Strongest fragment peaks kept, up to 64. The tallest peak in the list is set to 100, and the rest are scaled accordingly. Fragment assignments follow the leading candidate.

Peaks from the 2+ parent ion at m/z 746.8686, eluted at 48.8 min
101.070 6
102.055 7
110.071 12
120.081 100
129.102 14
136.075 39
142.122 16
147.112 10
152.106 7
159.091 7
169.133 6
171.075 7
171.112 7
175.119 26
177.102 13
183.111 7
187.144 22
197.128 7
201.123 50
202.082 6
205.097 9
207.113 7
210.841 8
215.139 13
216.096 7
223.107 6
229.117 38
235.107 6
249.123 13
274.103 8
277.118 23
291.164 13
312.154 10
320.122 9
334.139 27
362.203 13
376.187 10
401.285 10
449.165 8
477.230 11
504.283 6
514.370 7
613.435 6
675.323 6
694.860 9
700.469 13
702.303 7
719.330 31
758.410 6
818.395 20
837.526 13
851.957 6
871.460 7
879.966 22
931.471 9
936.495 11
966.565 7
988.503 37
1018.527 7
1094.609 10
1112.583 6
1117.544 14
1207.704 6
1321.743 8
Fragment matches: y1 147.112 | y3 291.164 | y4 362.203 | y5 477.230 | y7 719.330 | y8 818.395 | y9 931.471 | y10 988.503 | y11 1117.544 | b2 229.117 | b3 376.187 | b6 675.323 | y1-H2O 129.102 | y7-NH3 702.303 | a2 201.123 | GL internal 171.112 | ASG internal 216.096 | FE-CO internal 249.123 | DAS internal 274.103 | FE internal 277.118 | FEG internal 334.139 | imm. Q 101.070 | imm. E 102.055 | imm. F 120.081
Possible identities: {"DLFEGLVNQDASGK": "99%"}
Formula: C64H101N17O24 | Theoretical neutral mass: 1491.7205 Da | Mass error: +1.4 ppm | Explained intensity: 54% | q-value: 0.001 | Order not shown by the fragments: D1-L2, N8-Q9, S12-G13

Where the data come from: enzyme=trypsin. The measurements were made on Q Exactive HF-X.